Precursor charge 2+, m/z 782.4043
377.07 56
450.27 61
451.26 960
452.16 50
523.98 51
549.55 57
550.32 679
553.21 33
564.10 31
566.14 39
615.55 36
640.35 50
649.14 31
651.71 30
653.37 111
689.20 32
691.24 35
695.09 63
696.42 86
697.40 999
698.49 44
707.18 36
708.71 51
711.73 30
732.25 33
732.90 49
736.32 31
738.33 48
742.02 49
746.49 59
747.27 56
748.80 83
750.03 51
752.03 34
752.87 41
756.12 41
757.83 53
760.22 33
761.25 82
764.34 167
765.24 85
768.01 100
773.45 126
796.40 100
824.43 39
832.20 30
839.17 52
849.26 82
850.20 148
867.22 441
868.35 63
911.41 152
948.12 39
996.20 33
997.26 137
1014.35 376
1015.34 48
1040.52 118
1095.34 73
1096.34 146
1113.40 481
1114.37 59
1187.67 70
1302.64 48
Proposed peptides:
#1 NFDFEDVFVK[+304.2071], probability 99%
Calculated mass: 1562.7941 Da
Mass error: -0.1 ppm
Intensity explained: 73%
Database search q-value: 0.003
From protein: NADH dehydrogenase [ubiquinone] 1 alpha subcomplex subunit 9, mitochondrial (NDUFA9, Q16795)
Position in protein: 138-147
Measured neutral mass: 1562.794 Da
Stretches of unproven order: N1-F2
Peaks accounted for: [(451.26, "y1"), (550.32, "y2"), (697.40, "y3"), (796.40, "y4"), (911.41, "y5"), (1040.52, "y6"), (1187.67, "y7"), (1302.64, "y8"), (377.07, "b3"), (653.37, "b5"), (867.22, "b7"), (1014.35, "b8"), (1113.40, "b9"), (849.26, "b7-H2O"), (850.20, "b7-NH3"), (997.26, "b8-NH3"), (1095.34, "b9-H2O"), (1096.34, "b9-NH3"), (773.45, "precursor-H2O^2"), (452.16, "y1 M+1"), (698.49, "y3 M+1"), (868.35, "b7 M+1"), (1015.34, "b8 M+1"), (1114.37, "b9 M+1")]

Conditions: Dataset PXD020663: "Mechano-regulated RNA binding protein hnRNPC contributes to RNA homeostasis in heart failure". Species: Homo sapiens. Digestion was done with trypsin. Instrument: Orbitrap Fusion Lumos, CID. The fragment scans are low resolution (about ±0.5 m/z).